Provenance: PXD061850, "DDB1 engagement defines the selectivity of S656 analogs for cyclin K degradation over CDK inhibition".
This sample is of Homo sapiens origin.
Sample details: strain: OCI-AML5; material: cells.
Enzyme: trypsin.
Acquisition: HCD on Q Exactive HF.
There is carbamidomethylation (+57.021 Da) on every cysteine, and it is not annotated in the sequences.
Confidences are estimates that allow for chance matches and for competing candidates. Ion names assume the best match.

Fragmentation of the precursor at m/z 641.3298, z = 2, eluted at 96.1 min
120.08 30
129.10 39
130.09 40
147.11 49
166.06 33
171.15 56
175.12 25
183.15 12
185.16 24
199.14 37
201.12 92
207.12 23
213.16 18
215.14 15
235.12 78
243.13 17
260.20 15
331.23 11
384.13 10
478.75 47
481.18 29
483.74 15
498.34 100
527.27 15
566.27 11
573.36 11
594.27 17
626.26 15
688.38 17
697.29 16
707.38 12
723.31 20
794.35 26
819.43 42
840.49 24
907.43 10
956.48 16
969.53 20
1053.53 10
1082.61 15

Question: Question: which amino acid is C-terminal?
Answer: Lysine, K.

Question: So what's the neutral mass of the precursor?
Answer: 1280.645 Da, which is the difference m/z − 1.00728 multiplied by 2.

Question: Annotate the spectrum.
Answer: y1 +K 147.11, y2 +L 260.20, y3 +A 331.23, y5 +IE 573.36, y6 +D 688.38, y7 +M 819.43, y8 +H 956.48, y8^2+ 478.75, y9 +P 1053.53, y9^2+ 527.27, b5 594.27, y1-H2O 129.10, y1-NH3 130.09, a2 201.12, a5 566.27, internal HMD 384.13, internal PHMD 481.18, internal PHMDIE 723.31

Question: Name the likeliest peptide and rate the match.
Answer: DIPHMDIEALK (secure)

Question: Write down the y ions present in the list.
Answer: y1, y2, y3, y5, y6, y7, y8 and y9.

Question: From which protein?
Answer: Large ribosomal subunit protein uL1 (RPL10A, P62906), residues 81 to 91.